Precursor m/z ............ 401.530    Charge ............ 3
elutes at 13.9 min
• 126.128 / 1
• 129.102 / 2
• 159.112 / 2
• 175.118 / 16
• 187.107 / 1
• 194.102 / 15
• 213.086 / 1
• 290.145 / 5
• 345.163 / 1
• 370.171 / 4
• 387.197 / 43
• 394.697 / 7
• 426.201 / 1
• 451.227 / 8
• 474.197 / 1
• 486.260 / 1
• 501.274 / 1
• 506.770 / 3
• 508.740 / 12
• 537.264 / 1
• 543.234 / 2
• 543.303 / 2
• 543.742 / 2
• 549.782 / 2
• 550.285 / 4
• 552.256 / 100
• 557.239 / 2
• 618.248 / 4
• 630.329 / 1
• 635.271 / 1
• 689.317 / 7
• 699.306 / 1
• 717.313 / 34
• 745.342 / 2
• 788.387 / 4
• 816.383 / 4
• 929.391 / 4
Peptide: VSN[Deamidated]RDSGVPDR (0.99)
PTMs: deamidation on N3
Intensity explained: 86%
Bonds covered: 8 of 10
From protein: Immunoglobulin kappa variable 2-30 (IGKV2-30, P06310)
Position in protein: 76-86
Species: Homo sapiens
Precursor neutral mass: 1201.568 Da
Residues whose order the peaks leave open: D5-G7
Fragment annotation: 175.118 [y1] | 290.145 [y2] | 387.197 [y3] | 194.102 [y3++] | 486.260 [y4] | 745.342 [y7] | 451.227 [y8++] | 508.740 [y9++] | 552.256 [y10++] | 187.107 [b2] | 717.313 [b7] | 816.383 [b8] | 370.171 [y3-NH3] | 543.742 [y10-NH3++] | 699.306 [b7-H2O] | 159.112 [a2] | 689.317 [a7] | 788.387 [a8] | 213.086 [internal-PD]

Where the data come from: The sample is from Homo sapiens. Cleavage enzyme: trypsin. Ion dissociation was performed by HCD.